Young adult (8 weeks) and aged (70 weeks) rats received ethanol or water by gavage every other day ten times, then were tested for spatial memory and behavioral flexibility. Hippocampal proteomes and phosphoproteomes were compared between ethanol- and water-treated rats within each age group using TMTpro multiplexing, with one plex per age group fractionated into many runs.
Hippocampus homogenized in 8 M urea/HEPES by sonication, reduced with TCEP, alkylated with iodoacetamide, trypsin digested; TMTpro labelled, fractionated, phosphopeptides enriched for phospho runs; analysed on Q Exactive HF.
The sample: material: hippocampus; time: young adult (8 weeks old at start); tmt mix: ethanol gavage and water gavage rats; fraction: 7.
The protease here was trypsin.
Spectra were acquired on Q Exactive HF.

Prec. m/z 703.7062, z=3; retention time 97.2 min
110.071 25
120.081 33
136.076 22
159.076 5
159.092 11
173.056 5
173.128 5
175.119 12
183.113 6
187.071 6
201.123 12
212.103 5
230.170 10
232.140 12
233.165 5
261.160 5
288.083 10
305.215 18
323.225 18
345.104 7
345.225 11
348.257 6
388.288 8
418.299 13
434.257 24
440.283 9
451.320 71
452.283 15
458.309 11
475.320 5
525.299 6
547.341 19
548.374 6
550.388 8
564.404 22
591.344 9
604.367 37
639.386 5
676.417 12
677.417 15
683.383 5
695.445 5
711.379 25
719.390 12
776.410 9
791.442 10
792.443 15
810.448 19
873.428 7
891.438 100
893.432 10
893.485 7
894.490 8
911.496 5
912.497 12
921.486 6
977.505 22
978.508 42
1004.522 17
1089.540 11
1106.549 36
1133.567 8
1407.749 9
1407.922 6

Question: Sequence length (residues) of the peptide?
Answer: A total of 12 residues.

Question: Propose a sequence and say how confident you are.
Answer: (tmtpro)-YGWVTVEC(cam)DMLK(tmtpro)
ID confidence: near certain
Alternative assignments: nothing close

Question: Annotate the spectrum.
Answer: [(451.320, "y1"), (564.404, "y2"), (695.445, "y3"), (525.299, "b2"), (711.379, "b3"), (810.448, "b4"), (911.496, "b5"), (792.443, "b4-H2O"), (893.485, "b5-H2O"), (440.283, "a1"), (683.383, "a3"), (136.076, "imm. Y"), (159.092, "imm. W"), (305.215, "tag ion"), (894.490, "b5-H2O 13C")]

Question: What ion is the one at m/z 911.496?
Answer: The ion at m/z 911.496 is b5, corresponding to the first 5 residues (YGWVT), charge 1+.